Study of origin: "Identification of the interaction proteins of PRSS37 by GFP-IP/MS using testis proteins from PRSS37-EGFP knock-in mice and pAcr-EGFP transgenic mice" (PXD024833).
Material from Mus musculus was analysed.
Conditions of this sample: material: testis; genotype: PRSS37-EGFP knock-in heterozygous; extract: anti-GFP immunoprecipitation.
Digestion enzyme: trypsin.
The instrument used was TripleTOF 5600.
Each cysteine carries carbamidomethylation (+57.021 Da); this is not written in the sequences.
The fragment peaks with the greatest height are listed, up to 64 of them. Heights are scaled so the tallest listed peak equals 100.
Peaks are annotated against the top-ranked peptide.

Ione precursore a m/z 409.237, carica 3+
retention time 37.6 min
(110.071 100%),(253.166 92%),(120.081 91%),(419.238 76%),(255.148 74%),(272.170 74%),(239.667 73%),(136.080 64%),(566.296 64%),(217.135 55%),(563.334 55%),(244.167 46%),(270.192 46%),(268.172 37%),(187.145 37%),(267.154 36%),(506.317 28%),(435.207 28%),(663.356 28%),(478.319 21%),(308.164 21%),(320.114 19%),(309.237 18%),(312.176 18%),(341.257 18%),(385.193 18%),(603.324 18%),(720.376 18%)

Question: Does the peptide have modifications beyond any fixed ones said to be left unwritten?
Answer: Nope.

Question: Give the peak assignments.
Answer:
110.07 imm H
120.08 imm F
253.17 b2-NH3
270.19 b2
272.17 y2
419.24 y3
478.32 a4
506.32 b4
563.33 b5
663.36 y5
720.38 y6

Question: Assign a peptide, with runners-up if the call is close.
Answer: LRVHGPFFPR
How sure: almost certain

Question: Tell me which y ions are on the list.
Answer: y2, y3, y5 and y6.